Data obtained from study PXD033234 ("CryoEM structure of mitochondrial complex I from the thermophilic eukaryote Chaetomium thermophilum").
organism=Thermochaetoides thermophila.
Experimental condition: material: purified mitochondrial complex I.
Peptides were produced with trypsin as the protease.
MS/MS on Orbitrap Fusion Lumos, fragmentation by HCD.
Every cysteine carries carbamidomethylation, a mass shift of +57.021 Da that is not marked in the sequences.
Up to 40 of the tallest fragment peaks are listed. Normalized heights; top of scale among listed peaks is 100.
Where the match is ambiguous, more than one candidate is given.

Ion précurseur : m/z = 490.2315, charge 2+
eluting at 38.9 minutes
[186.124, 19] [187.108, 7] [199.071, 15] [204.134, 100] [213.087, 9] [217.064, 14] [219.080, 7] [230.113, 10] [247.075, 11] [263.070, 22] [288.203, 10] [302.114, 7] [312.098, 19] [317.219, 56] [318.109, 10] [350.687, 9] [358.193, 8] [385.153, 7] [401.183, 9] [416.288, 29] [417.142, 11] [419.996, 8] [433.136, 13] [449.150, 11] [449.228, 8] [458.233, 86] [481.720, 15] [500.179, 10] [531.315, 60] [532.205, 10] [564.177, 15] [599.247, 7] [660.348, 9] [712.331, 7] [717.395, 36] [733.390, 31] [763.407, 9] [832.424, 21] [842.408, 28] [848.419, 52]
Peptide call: M[+15.9949]DWDVLGK 0.99
Mods: oxidation on M1; Molecular formula: C43H66N10O14S; Theoretical neutral mass: 978.4481 Da; Matched intensity: 68%; Bonds covered: 6 of 7; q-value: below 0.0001; Stretches of unproven order: G7-K8
Interpreted peaks: 186.124 is y(2)-H2O, 187.108 is y(2)-NH3, 199.071 is b(2)-CH4SO, 204.134 is y(2), 263.070 is b(2), 302.114 is int DW, 317.219 is y(3), 350.687 is y(6)-NH3 2+, 385.153 is b(3)-CH4SO, 401.183 is int WDV, 416.288 is y(4), 417.142 is int DWD, 449.150 is b(3), 458.233 is p-CH4SO 2+, 481.720 is p-NH3 2+, 500.179 is b(4)-CH4SO, 531.315 is y(5), 564.177 is b(4), 599.247 is b(5)-CH4SO, 712.331 is b(6)-CH4SO, 717.395 is y(6), 832.424 is y(7)